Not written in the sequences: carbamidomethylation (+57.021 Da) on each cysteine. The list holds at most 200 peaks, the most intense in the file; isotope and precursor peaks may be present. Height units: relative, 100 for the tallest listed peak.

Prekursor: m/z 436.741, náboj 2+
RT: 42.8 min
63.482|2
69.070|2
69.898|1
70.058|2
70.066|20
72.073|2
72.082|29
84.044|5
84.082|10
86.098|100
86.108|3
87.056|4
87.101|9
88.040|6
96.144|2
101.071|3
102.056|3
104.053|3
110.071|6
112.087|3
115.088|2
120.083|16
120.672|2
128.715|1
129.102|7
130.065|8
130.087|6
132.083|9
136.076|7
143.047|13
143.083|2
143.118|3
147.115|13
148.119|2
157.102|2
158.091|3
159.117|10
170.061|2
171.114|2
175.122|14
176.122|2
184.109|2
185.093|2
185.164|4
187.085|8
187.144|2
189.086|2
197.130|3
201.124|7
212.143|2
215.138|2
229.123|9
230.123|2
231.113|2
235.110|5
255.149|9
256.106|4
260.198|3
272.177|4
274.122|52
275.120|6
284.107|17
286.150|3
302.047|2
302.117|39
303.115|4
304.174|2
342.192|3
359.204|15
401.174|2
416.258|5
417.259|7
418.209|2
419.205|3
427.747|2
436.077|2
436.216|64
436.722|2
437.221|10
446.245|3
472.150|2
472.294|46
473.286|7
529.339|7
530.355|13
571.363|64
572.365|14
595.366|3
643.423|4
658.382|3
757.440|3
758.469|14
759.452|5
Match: DWVLSPR (0.99)
Theoretical neutral mass: 871.4552 Da; Protein match: Growth/differentiation factor 15 (GDF15, Q99988); Residues: 227-233; Species: Homo sapiens; Observed mass: 871.467 Da; Specificity: one end was not made by the enzyme
Fragment annotation: 70.066 -> Imm-P, 72.082 -> Imm-V, 86.098 -> Imm-L/I, 87.101 -> Imm-L/I 13C, 88.040 -> a1, 112.087 -> Imm-R-NH3, 158.091 -> y1-NH3, 175.122 -> y1, 185.093 -> SP internal, 255.149 -> y2-NH3, 272.177 -> y2, 274.122 -> a2, 284.107 -> b2-H2O, 302.117 -> b2, 359.204 -> y3, 472.294 -> y4, 571.363 -> y5, 572.365 -> y5 13C, 757.440 -> y6

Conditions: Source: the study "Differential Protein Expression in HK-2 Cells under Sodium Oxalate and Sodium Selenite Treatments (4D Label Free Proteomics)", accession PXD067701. The biological material was derived from Homo sapiens. Experimental condition: strain: HK-2; material: cells; treatment: sodium oxalate. Proteins were proteolysed with trypsin. Mass spectrometer: Q Exactive. Fragmentation method: HCD.